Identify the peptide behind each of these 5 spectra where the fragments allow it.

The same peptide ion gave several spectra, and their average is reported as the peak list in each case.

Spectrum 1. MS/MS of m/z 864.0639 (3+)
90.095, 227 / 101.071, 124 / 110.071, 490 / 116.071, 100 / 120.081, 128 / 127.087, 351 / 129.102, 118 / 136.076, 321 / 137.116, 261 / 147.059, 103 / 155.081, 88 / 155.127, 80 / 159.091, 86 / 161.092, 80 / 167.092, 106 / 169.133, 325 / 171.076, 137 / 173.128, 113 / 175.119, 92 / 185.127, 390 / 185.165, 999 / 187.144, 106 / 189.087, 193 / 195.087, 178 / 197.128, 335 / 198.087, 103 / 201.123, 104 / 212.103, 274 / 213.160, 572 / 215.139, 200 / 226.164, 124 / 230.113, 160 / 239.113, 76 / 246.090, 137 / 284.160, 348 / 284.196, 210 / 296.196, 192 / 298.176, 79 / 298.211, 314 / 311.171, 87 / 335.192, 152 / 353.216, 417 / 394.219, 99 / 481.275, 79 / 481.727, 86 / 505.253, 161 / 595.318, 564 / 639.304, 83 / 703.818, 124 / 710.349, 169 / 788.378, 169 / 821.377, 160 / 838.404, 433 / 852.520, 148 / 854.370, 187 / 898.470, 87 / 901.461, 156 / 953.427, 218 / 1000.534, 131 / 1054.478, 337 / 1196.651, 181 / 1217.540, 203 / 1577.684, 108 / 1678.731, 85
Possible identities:
1. LVAM(carb)GGIGHTSC(cam)LYTDQDNQPAR(carb) - possible, 60%
2. none of these - possible, 40%
Assigned peaks:
90.095, 227 [?] / 101.071, 124 [immonium Q] / 110.071, 490 [immonium H] / 116.071, 100 [?] / 120.081, 128 [?] / 127.087, 351 [?] / 129.102, 118 [?] / 136.076, 321 [immonium Y] / 137.116, 261 [?] / 147.059, 103 [?] / 155.081, 88 [?] / 155.127, 80 [?] / 159.091, 86 [?] / 161.092, 80 [?] / 167.092, 106 [?] / 169.133, 325 [?] / 171.076, 137 [?] / 173.128, 113 [?] / 175.119, 92 [?] / 185.127, 390 [?] / 185.165, 999 [a2] / 187.144, 106 [?] / 189.087, 193 [?] / 195.087, 178 [?] / 197.128, 335 [?] / 198.087, 103 [?] / 201.123, 104 [?] / 212.103, 274 [?] / 213.160, 572 [b2] / 215.139, 200 [?] / 226.164, 124 [?] / 230.113, 160 [?] / 239.113, 76 [?] / 246.090, 137 [?] / 284.160, 348 [?] / 284.196, 210 [b3] / 296.196, 192 [?] / 298.176, 79 [?] / 298.211, 314 [?] / 311.171, 87 [?] / 335.192, 152 [?] / 353.216, 417 [?] / 394.219, 99 [?] / 481.275, 79 [?] / 481.727, 86 [?] / 505.253, 161 [?] / 595.318, 564 [?] / 639.304, 83 [?] / 703.818, 124 [?] / 710.349, 169 [?] / 788.378, 169 [?] / 821.377, 160 [?] / 838.404, 433 [?] / 852.520, 148 [?] / 854.370, 187 [y7-NH3] / 898.470, 87 [?] / 901.461, 156 [?] / 953.427, 218 [y16^2] / 1000.534, 131 [?] / 1054.478, 337 [?] / 1196.651, 181 [?] / 1217.540, 203 [?] / 1577.684, 108 [?] / 1678.731, 85 [?]

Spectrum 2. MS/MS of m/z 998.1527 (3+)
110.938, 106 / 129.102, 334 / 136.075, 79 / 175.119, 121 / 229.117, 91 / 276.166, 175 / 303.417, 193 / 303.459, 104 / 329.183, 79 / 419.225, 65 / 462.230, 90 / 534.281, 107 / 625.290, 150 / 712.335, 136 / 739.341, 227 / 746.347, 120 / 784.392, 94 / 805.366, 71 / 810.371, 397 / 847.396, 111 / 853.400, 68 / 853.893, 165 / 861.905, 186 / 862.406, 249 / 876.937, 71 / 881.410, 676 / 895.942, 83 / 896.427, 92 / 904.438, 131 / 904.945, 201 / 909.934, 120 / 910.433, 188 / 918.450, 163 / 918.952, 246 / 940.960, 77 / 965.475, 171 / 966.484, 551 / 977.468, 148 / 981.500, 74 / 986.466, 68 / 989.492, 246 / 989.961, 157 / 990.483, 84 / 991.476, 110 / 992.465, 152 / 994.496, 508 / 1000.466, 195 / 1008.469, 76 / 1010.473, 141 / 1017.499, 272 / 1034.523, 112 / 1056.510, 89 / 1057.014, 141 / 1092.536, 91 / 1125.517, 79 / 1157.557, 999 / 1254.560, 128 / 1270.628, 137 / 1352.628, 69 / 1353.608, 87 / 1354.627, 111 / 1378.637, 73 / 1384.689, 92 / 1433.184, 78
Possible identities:
1. KAEQW(diox)ATGLKYDANNIYLAANYGETR - confident, 99%
Assigned peaks:
110.938, 106 [?] / 129.102, 334 [?] / 136.075, 79 [immonium Y] / 175.119, 121 [y1] / 229.117, 91 [?] / 276.166, 175 [y2] / 303.417, 193 [?] / 303.459, 104 [?] / 329.183, 79 [b3] / 419.225, 65 [int(YLAA)] / 462.230, 90 [y4] / 534.281, 107 [?] / 625.290, 150 [y5] / 712.335, 136 [b12^2] / 739.341, 227 [y6] / 746.347, 120 [b6] / 784.392, 94 [?] / 805.366, 71 [?] / 810.371, 397 [y7] / 847.396, 111 [b7] / 853.400, 68 [b15-NH3^2] / 853.893, 165 [?] / 861.905, 186 [b15^2] / 862.406, 249 [b15^2 13C] / 876.937, 71 [?] / 881.410, 676 [y8] / 895.942, 83 [?] / 896.427, 92 [?] / 904.438, 131 [?] / 904.945, 201 [?] / 909.934, 120 [b16-NH3^2] / 910.433, 188 [b16-NH3^2 13C] / 918.450, 163 [b16^2] / 918.952, 246 [b16^2 13C] / 940.960, 77 [?] / 965.475, 171 [?] / 966.484, 551 [?] / 977.468, 148 [y9-NH3] / 981.500, 74 [?] / 986.466, 68 [?] / 989.492, 246 [a9] / 989.961, 157 [?] / 990.483, 84 [a9 13C] / 991.476, 110 [b17-NH3^2] / 992.465, 152 [parent-NH3^3] / 994.496, 508 [y9] / 1000.466, 195 [b9-NH3] / 1008.469, 76 [?] / 1010.473, 141 [?] / 1017.499, 272 [b9] / 1034.523, 112 [?] / 1056.510, 89 [b18^2] / 1057.014, 141 [b18^2 13C] / 1092.536, 91 [?] / 1125.517, 79 [?] / 1157.557, 999 [y10] / 1254.560, 128 [?] / 1270.628, 137 [y11] / 1352.628, 69 [?] / 1353.608, 87 [?] / 1354.627, 111 [?] / 1378.637, 73 [?] / 1384.689, 92 [y12] / 1433.184, 78 [?]

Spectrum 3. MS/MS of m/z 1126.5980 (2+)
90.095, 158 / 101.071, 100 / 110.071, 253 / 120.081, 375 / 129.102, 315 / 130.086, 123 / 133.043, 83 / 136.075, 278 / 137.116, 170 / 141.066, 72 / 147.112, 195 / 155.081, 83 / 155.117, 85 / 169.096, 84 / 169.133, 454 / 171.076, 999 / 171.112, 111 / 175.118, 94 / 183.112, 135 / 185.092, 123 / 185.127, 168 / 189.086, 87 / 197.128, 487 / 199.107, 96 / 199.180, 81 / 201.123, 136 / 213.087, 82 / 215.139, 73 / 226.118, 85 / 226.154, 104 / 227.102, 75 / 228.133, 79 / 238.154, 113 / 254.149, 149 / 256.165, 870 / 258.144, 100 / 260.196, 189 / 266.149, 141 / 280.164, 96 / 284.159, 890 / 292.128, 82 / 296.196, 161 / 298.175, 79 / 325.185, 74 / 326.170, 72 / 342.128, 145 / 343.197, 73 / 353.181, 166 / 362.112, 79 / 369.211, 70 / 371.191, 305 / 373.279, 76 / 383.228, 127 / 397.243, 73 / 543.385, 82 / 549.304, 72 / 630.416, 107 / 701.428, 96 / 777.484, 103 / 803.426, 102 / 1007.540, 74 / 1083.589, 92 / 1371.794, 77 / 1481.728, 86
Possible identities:
1. VTAVDAK(+8)GATVELADGVEGYLR(+10) - possible, 60%
2. none of these - possible, 40%
Assigned peaks:
90.095, 158 [?] / 101.071, 100 [?] / 110.071, 253 [?] / 120.081, 375 [?] / 129.102, 315 [?] / 130.086, 123 [?] / 133.043, 83 [?] / 136.075, 278 [immonium Y] / 137.116, 170 [?] / 141.066, 72 [?] / 147.112, 195 [?] / 155.081, 83 [?] / 155.117, 85 [?] / 169.096, 84 [?] / 169.133, 454 [?] / 171.076, 999 [?] / 171.112, 111 [?] / 175.118, 94 [?] / 183.112, 135 [b2-H2O] / 185.092, 123 [?] / 185.127, 168 [y1] / 189.086, 87 [?] / 197.128, 487 [?] / 199.107, 96 [?] / 199.180, 81 [?] / 201.123, 136 [b2] / 213.087, 82 [?] / 215.139, 73 [?] / 226.118, 85 [?] / 226.154, 104 [?] / 227.102, 75 [?] / 228.133, 79 [?] / 238.154, 113 [?] / 254.149, 149 [b3-H2O] / 256.165, 870 [?] / 258.144, 100 [?] / 260.196, 189 [?] / 266.149, 141 [?] / 280.164, 96 [?] / 284.159, 890 [?] / 292.128, 82 [?] / 296.196, 161 [?] / 298.175, 79 [?] / 325.185, 74 [?] / 326.170, 72 [?] / 342.128, 145 [?] / 343.197, 73 [?] / 353.181, 166 [?] / 362.112, 79 [?] / 369.211, 70 [?] / 371.191, 305 [?] / 373.279, 76 [?] / 383.228, 127 [?] / 397.243, 73 [?] / 543.385, 82 [?] / 549.304, 72 [?] / 630.416, 107 [?] / 701.428, 96 [?] / 777.484, 103 [?] / 803.426, 102 [y7] / 1007.540, 74 [?] / 1083.589, 92 [?] / 1371.794, 77 [?] / 1481.728, 86 [?]

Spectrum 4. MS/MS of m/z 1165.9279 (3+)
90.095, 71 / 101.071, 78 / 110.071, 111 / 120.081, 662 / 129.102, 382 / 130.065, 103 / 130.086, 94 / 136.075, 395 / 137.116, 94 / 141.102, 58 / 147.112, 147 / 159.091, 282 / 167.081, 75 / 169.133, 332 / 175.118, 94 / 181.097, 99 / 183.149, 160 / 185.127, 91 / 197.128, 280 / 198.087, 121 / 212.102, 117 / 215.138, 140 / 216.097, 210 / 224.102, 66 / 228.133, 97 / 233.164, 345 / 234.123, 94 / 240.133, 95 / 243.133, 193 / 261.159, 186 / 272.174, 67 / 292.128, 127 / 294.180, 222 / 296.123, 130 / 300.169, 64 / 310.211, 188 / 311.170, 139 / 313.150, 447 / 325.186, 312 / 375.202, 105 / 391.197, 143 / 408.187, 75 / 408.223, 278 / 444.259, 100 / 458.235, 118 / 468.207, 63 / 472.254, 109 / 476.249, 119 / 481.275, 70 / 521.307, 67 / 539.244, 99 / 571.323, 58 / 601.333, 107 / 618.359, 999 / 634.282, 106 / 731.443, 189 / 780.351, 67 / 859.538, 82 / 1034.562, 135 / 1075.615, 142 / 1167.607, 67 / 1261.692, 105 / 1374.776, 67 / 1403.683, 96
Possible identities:
1. FLNTLYTMGPSPEPNMT(gg)ILWSEKLPLNFK - probable, 90%
Assigned peaks:
90.095, 71 [?] / 101.071, 78 [?] / 110.071, 111 [?] / 120.081, 662 [immonium F] / 129.102, 382 [y1-H2O] / 130.065, 103 [?] / 130.086, 94 [y1-NH3] / 136.075, 395 [immonium Y] / 137.116, 94 [?] / 141.102, 58 [?] / 147.112, 147 [y1] / 159.091, 282 [immonium W] / 167.081, 75 [?] / 169.133, 332 [?] / 175.118, 94 [?] / 181.097, 99 [?] / 183.149, 160 [?] / 185.127, 91 [?] / 197.128, 280 [int(TL-H2O)] / 198.087, 121 [int(NT-H2O)] / 212.102, 117 [int(PN)] / 215.138, 140 [int(TL)] / 216.097, 210 [int(NT)] / 224.102, 66 [?] / 228.133, 97 [int(LN)] / 233.164, 345 [a2] / 234.123, 94 [?] / 240.133, 95 [?] / 243.133, 193 [?] / 261.159, 186 [b2] / 272.174, 67 [int(LW-CO)] / 292.128, 127 [?] / 294.180, 222 [y2] / 296.123, 130 [?] / 300.169, 64 [int(LW)] / 310.211, 188 [?] / 311.170, 139 [?] / 313.150, 447 [?] / 325.186, 312 [int(PLN)] / 375.202, 105 [b3] / 391.197, 143 [y3-NH3] / 408.187, 75 [?] / 408.223, 278 [y3] / 444.259, 100 [?] / 458.235, 118 [b4-H2O] / 468.207, 63 [?] / 472.254, 109 [int(PLNF)] / 476.249, 119 [b4] / 481.275, 70 [?] / 521.307, 67 [y4] / 539.244, 99 [?] / 571.323, 58 [b5-H2O] / 601.333, 107 [y5-NH3] / 618.359, 999 [y5] / 634.282, 106 [?] / 731.443, 189 [y6] / 780.351, 67 [?] / 859.538, 82 [y7] / 1034.562, 135 [?] / 1075.615, 142 [y9] / 1167.607, 67 [?] / 1261.692, 105 [y10] / 1374.776, 67 [y11] / 1403.683, 96 [?]

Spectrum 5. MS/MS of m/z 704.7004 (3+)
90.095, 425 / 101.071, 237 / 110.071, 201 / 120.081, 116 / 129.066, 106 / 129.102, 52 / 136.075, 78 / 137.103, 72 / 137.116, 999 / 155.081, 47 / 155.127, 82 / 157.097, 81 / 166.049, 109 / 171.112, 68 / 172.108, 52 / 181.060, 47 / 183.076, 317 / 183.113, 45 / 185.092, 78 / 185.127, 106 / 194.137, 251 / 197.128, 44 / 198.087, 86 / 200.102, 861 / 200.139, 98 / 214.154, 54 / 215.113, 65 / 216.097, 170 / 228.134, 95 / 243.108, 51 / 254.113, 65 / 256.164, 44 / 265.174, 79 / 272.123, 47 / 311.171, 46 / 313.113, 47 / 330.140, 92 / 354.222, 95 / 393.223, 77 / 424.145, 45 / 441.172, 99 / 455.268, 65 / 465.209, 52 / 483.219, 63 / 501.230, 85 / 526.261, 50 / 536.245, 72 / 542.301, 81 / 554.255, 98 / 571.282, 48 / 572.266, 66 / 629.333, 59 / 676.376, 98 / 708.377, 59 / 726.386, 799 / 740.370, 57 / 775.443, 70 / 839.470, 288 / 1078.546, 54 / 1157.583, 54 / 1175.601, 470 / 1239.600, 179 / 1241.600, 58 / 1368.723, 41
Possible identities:
1. AQVAQIAGK(ox)PSSEVSMIHAR(ox) - possible, 60%
2. SKSTAEIRQAFLDFFHSK - unlikely, 15%
3. none of these - unlikely, 25%
More than one peptide fits the precursor and some of the fragments.
Assigned peaks, taking the likeliest candidate:
90.095, 425 [?] / 101.071, 237 [immonium Q] / 110.071, 201 [immonium H] / 120.081, 116 [?] / 129.066, 106 [?] / 129.102, 52 [?] / 136.075, 78 [?] / 137.103, 72 [?] / 137.116, 999 [?] / 155.081, 47 [?] / 155.127, 82 [?] / 157.097, 81 [?] / 166.049, 109 [?] / 171.112, 68 [?] / 172.108, 52 [a2] / 181.060, 47 [?] / 183.076, 317 [b2-NH3] / 183.113, 45 [?] / 185.092, 78 [?] / 185.127, 106 [?] / 194.137, 251 [?] / 197.128, 44 [?] / 198.087, 86 [?] / 200.102, 861 [b2] / 200.139, 98 [?] / 214.154, 54 [?] / 215.113, 65 [?] / 216.097, 170 [?] / 228.134, 95 [?] / 243.108, 51 [?] / 254.113, 65 [int(PSS-H2O)] / 256.164, 44 [?] / 265.174, 79 [?] / 272.123, 47 [int(PSS)] / 311.171, 46 [?] / 313.113, 47 [?] / 330.140, 92 [?] / 354.222, 95 [?] / 393.223, 77 [?] / 424.145, 45 [?] / 441.172, 99 [?] / 455.268, 65 [?] / 465.209, 52 [?] / 483.219, 63 [?] / 501.230, 85 [?] / 526.261, 50 [?] / 536.245, 72 [?] / 542.301, 81 [?] / 554.255, 98 [?] / 571.282, 48 [?] / 572.266, 66 [?] / 629.333, 59 [?] / 676.376, 98 [?] / 708.377, 59 [?] / 726.386, 799 [b15-H2O^2] / 740.370, 57 [?] / 775.443, 70 [?] / 839.470, 288 [?] / 1078.546, 54 [?] / 1157.583, 54 [?] / 1175.601, 470 [?] / 1239.600, 179 [?] / 1241.600, 58 [?] / 1368.723, 41 [?]

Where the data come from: The sample analysed here came from Escherichia coli. Fragmentation type: HCD.